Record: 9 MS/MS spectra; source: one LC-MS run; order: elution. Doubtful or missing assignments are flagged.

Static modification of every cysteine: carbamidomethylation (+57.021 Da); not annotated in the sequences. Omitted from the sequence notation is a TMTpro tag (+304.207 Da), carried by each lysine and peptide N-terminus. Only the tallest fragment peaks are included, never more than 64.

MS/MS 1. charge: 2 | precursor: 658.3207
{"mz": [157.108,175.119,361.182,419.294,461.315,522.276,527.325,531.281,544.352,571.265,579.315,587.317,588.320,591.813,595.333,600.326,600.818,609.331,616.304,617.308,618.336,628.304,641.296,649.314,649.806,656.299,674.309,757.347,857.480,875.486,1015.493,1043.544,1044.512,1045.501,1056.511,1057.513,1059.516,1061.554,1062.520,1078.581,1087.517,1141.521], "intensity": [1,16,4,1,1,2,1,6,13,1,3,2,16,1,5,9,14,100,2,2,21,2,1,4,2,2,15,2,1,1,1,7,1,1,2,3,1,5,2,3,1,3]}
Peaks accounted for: {"y1-H2O": 157.108, "y1": 175.119, "y3": 361.182, "b1": 461.315, "b7-H3PO4^2": 522.276, "b2-H3PO4": 544.352, "b7^2": 571.265, "parent-H3PO4^2": 609.331, "parent-H2O^2": 649.314, "parent-NH3^2": 649.806, "y6-H2O": 656.299, "y6": 674.309, "y7-H3PO4": 757.347, "b5-H3PO4": 857.480, "b7-H3PO4": 1043.544, "b7": 1141.521}
First choice: RT[Phospho]PSEADR
Estimated confidence: 0.98
Modifications: phosphorylation on T2
Elemental formula: C44[13C]7H88N15[15N]2O21P
Calculated mass: 1314.6254 Da

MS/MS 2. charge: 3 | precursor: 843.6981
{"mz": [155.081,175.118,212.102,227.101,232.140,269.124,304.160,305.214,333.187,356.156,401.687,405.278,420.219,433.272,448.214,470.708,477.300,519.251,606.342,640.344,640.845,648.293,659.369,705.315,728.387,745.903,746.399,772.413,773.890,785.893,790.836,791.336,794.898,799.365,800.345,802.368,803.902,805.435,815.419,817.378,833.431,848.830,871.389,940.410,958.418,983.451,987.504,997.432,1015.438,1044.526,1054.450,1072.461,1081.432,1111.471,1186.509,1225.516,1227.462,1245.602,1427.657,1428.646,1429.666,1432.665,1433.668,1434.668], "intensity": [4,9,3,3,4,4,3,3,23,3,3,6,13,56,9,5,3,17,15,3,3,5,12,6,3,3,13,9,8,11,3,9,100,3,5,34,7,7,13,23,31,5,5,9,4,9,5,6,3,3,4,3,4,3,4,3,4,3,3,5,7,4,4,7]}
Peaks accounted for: {"internal PG": 155.081, "y1": 175.118, "internal PGG": 212.102, "internal PE": 227.101, "y2": 232.140, "internal PGGG": 269.124, "intact tag": 305.214, "y3": 333.187, "internal PGGGS": 356.156, "y8^2": 401.687, "a1": 405.278, "b1": 433.272, "y4": 448.214, "y5": 519.251, "y6": 648.293, "b3": 659.369, "y7": 705.315, "b4-H2O": 728.387, "b4": 746.399, "y8": 802.368, "a5": 805.435, "b5-H2O": 815.419, "b5": 833.431, "y20^2": 848.830, "y9-H3PO4": 871.389, "y10-H3PO4": 958.418, "b7": 987.504, "y11-H3PO4": 1015.438, "b8": 1044.526, "y12-H3PO4": 1072.461, "y14-H3PO4": 1186.509, "y13": 1227.462, "b11": 1245.602}
First choice: QPESSPGGGSGGGGGSS[Phospho]PGEADTGR
Estimated confidence: 0.95
Modifications: phosphorylation on S17
Elemental formula: C90[13C]7H155N30[15N]2O45P
Calculated mass: 2528.0737 Da

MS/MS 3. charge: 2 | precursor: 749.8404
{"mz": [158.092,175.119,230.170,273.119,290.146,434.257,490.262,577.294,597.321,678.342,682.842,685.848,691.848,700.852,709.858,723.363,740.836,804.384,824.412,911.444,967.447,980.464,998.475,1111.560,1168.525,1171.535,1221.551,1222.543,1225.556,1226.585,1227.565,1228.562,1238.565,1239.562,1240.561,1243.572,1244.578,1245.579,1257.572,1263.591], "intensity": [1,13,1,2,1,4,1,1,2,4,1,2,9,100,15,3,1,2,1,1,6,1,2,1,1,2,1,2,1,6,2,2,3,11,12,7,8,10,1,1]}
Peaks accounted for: {"y1-NH3": 158.092, "y1": 175.119, "y2-NH3": 273.119, "y2": 290.146, "b1": 434.257, "y4": 490.262, "y5": 577.294, "b2": 597.321, "y6": 678.342, "parent-H3PO4^2": 700.852, "b4-H3PO4": 723.363, "parent-H2O^2": 740.836, "y8-H3PO4": 804.384, "b5-H3PO4": 824.412, "b6-H3PO4": 911.444, "y9-H3PO4": 967.447, "b7-H3PO4": 998.475, "b8-H3PO4": 1111.560, "b9-H3PO4": 1226.585}
First choice: EYGS[Phospho]TSSIDR
Estimated confidence: 0.98
Modifications: phosphorylation on S4
Elemental formula: C53[13C]7H97N14[15N]2O26P
Calculated mass: 1497.6673 Da

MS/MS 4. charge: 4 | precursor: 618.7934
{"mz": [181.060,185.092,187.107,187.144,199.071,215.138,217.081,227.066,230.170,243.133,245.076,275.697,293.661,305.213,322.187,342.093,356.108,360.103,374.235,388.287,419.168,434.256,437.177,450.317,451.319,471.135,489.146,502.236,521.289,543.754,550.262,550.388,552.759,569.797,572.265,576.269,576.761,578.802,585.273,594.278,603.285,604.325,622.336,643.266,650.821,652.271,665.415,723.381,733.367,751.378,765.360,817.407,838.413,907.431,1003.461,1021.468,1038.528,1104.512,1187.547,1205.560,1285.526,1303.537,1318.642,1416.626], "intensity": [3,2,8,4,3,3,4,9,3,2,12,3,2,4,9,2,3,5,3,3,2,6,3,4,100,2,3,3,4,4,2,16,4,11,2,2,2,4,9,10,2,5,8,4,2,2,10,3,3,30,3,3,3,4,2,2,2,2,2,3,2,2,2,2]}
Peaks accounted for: {"internal TI-CO": 187.144, "internal ES-H2O": 199.071, "internal TI": 215.138, "internal ES": 217.081, "internal ED-H2O": 227.066, "internal IE": 243.133, "internal ED": 245.076, "y2^2": 275.697, "intact tag": 305.213, "internal DED-H2O": 342.093, "internal DED": 360.103, "b1": 434.256, "y1": 451.319, "internal EDED": 489.146, "b2": 521.289, "y2": 550.388, "b3-H2O": 604.325, "b3": 622.336, "y3": 665.415, "a4": 723.381, "b4-H2O": 733.367, "b4": 751.378, "b5": 838.413, "b6-H3PO4": 907.431, "b7-H3PO4": 1021.468, "y6": 1038.528, "b9-H2O": 1303.537, "b10-H2O": 1416.626}
First choice: ESTESS[Phospho]NTTIEDEDVK
Estimated confidence: 0.75
Other candidates: ESTESSNT[Phospho]TIEDEDVK, probability 0.10; ESTESSNTT[Phospho]IEDEDVK, probability 0.05; ESTES[Phospho]SNTTIEDEDVK, probability 0.05

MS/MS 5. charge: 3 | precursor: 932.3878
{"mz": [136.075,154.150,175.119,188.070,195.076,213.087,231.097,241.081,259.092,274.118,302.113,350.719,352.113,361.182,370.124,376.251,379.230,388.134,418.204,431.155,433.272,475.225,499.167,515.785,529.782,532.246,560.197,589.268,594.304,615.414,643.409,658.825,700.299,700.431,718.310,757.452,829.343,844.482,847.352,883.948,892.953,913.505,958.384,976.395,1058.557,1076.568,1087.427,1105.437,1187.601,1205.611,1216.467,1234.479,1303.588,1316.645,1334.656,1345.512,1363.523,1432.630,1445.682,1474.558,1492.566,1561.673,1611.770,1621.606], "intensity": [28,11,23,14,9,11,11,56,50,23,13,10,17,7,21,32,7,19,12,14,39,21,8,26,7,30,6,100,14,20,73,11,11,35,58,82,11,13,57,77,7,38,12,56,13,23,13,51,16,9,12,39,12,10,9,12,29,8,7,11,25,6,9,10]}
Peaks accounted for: {"imm. Y": 136.075, "y1": 175.119, "internal EE-CO": 231.097, "internal EE-H2O": 241.081, "internal EE": 259.092, "y3": 361.182, "internal EEE-H2O": 370.124, "b1": 376.251, "internal EEE": 388.134, "y4": 418.204, "b2": 433.272, "y5": 475.225, "y6": 532.246, "y7": 589.268, "a4": 615.414, "b4": 643.409, "y8-H2O": 700.299, "b5": 700.431, "y8": 718.310, "b6": 757.452, "y9-H2O": 829.343, "b7": 844.482, "y9": 847.352, "b8-H3PO4": 913.505, "y10-H2O": 958.384, "y10": 976.395, "b9-H3PO4": 1076.568, "y11-H2O": 1087.427, "y11": 1105.437, "b10-H3PO4": 1205.611, "y12-H2O": 1216.467, "y12": 1234.479, "b10": 1303.588, "b11-H3PO4": 1334.656, "y13-H2O": 1345.512, "y13": 1363.523, "b11": 1432.630, "y14-H2O": 1474.558, "y14": 1492.566, "b12": 1561.673, "y15": 1621.606}
First choice: AGPLGGSS[Phospho]YEEEEEEEEGGGGGER
Estimated confidence: 0.95
Modifications: phosphorylation on S8
Elemental formula: C104[13C]7H169N28[15N]2O52P
Calculated mass: 2794.1415 Da

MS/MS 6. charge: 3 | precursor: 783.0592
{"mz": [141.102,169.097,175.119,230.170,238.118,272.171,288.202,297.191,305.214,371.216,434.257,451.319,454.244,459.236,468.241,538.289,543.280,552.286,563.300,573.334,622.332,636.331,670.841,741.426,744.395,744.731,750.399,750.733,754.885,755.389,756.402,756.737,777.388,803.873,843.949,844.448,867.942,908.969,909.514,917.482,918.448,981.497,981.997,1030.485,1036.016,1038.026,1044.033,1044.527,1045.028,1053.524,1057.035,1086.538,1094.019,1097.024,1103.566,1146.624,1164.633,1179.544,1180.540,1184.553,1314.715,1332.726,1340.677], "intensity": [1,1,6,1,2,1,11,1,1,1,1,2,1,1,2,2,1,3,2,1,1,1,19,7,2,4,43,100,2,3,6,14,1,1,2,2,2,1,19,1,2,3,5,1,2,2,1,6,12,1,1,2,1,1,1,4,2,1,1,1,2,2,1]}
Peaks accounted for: {"internal PA-CO": 141.102, "internal PA": 169.097, "y1": 175.119, "y2": 288.202, "intact tag": 305.214, "y7^2": 371.216, "b1": 434.257, "b5-H2O^2": 459.236, "b5^2": 468.241, "b7-H2O^2": 543.280, "b7^2": 552.286, "b2": 563.300, "y5": 573.334, "a3": 622.332, "b9^2": 636.331, "b10-H3PO4^2": 670.841, "y7": 741.426, "parent-H3PO4^3": 750.399, "parent-H3PO4^3 isotope": 750.733, "b12-H3PO4^2": 754.885, "b12-H3PO4^2 isotope": 755.389, "parent-NH3^3": 777.388, "b12^2": 803.873, "y17-H3PO4^2": 843.949, "y17-H3PO4^2 isotope": 844.448, "y9": 909.514, "b5-NH3": 918.448, "b17-H3PO4^2": 981.497, "b17-H3PO4^2 isotope": 981.997, "b17^2": 1030.485, "b7-NH3": 1086.538, "b7": 1103.566, "y12-H3PO4": 1146.624, "y14-H3PO4": 1314.715, "b10-H3PO4": 1340.677}
First choice: EESREPAPAS[Phospho]PAPAGVEIR
Estimated confidence: 0.99
Modifications: phosphorylation on S10
Elemental formula: C91[13C]7H161N26[15N]2O36P
Calculated mass: 2346.1541 Da

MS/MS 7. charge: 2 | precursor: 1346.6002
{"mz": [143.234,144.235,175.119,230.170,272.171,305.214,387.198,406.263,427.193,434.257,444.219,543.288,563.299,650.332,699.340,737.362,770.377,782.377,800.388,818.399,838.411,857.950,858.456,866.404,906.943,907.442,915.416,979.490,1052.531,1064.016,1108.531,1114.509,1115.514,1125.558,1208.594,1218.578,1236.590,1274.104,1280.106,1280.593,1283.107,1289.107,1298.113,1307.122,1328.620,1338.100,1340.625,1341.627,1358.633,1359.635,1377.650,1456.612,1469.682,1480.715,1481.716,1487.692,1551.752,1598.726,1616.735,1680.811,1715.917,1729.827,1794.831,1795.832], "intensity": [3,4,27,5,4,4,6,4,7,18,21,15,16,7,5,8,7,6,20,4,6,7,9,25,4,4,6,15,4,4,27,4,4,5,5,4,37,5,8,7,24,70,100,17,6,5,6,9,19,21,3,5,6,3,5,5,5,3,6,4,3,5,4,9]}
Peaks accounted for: {"y1": 175.119, "intact tag": 305.214, "y3": 387.198, "a1": 406.263, "y4-NH3": 427.193, "b1": 434.257, "y4": 444.219, "y5": 543.288, "b2": 563.299, "b3": 650.332, "y7-H3PO4": 699.340, "b4": 737.362, "y8-H3PO4": 800.388, "a5": 838.411, "b5": 866.404, "y9-H3PO4": 915.416, "b6": 979.490, "b7": 1108.531, "y11-H3PO4": 1114.509, "y11-H3PO4 isotope": 1115.514, "a8": 1208.594, "b8-H2O": 1218.578, "b8": 1236.590, "y13-H3PO4": 1358.633, "y13-H3PO4 isotope": 1359.635, "y13": 1456.612, "b10": 1480.715, "b10 isotope": 1481.716, "b11": 1551.752, "b13": 1794.831, "b13 isotope": 1795.832}
First choice: EESSELEQPFAQDTSS[Phospho]VGPDR
Estimated confidence: 0.55
Other candidates: EESSELEQPFAQDTS[Phospho]SVGPDR, probability 0.40

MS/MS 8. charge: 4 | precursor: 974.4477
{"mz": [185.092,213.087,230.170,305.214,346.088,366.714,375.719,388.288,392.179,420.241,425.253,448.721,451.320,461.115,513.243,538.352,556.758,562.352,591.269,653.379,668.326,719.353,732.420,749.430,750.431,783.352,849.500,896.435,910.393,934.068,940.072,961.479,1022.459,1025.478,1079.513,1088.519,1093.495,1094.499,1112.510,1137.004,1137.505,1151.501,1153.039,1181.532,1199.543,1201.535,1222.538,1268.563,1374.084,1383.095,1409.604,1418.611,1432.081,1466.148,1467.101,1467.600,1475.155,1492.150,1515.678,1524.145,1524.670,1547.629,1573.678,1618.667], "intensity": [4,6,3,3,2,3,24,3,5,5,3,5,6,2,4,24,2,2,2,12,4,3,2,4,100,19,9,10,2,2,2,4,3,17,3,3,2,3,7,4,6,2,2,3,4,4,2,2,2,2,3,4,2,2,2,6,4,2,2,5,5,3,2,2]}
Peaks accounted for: {"internal PD-CO": 185.092, "internal PD": 213.087, "intact tag": 305.214, "internal DDD": 346.088, "y4-H2O^2": 366.714, "y4^2": 375.719, "b1": 420.241, "y5^2": 425.253, "y1": 451.320, "internal DDDD": 461.115, "y2": 538.352, "internal EK": 562.352, "y3": 653.379, "b3": 668.326, "b4-CH4SO": 719.353, "y4-H2O": 732.420, "y4": 750.431, "b4": 783.352, "y5": 849.500, "b5": 896.435, "b6-CH4SO": 961.479, "b6": 1025.478, "b7-H2O": 1094.499, "b7": 1112.510, "b14^2": 1137.004, "b14^2 isotope": 1137.505, "b8-H2O": 1181.532, "b8": 1199.543, "b15^2": 1201.535, "b9-H3PO4": 1268.563, "b20^2": 1467.101, "b20^2 isotope": 1467.600}
First choice: DTM[Oxidation]DLESSS[Phospho]SEEEKEDDDDALVPDSK
Estimated confidence: 0.55
Other candidates: DTM[Oxidation]DLESSSS[Phospho]EEEKEDDDDALVPDSK, probability 0.25; DTM[Oxidation]DLESS[Phospho]SSEEEKEDDDDALVPDSK, probability 0.15

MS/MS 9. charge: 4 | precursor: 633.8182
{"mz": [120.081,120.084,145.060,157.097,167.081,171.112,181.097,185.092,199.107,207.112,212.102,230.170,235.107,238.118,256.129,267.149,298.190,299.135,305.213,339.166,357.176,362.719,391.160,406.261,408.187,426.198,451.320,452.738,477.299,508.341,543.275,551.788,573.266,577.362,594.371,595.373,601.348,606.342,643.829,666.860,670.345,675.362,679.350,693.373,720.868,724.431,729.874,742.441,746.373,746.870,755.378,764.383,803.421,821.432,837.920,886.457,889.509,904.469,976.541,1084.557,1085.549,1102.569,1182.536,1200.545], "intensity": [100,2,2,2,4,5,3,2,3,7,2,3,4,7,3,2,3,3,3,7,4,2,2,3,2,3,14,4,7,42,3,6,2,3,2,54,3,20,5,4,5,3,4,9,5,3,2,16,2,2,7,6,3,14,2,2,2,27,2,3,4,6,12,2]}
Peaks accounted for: {"imm. F": 120.081, "internal SG": 145.060, "internal PS-CO": 157.097, "internal PS-H2O": 167.081, "internal PT-CO": 171.112, "internal PT-H2O": 181.097, "internal PS": 185.092, "internal PT": 199.107, "internal SF-CO": 207.112, "internal SF": 235.107, "internal PSA-H2O": 238.118, "internal PSA": 256.129, "y3^2": 298.190, "intact tag": 305.213, "internal TPSA": 357.176, "y4-H2O^2": 362.719, "b1": 406.261, "y1": 451.320, "b2": 477.299, "y2": 508.341, "y3-H2O": 577.362, "y3": 595.373, "b3": 606.342, "y10^2": 666.860, "b4-H2O": 675.362, "b4": 693.373, "y4-H2O": 724.431, "y4": 742.441, "b5-H2O": 803.421, "b5": 821.432, "y5": 889.509, "b6-H3PO4": 904.469, "y6": 976.541, "b8-H3PO4": 1102.569, "b8-H2O": 1182.536, "b8": 1200.545}
First choice: TAESQT[Phospho]PTPSATSFFSGK
Estimated confidence: 0.99
Modifications: phosphorylation on T6
Elemental formula: C96[13C]14H173N22[15N]4O39P
Calculated mass: 2531.2442 Da

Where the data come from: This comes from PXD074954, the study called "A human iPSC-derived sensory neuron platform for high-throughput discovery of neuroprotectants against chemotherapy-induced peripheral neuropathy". The sample was obtained from Homo sapiens. Sample details: run type: fraction series; extract: Fe-NTA phosphopeptide enrichment; fraction: 17. The protease here was trypsin. Fragmentation by HCD; spectra measured on Orbitrap Ascend.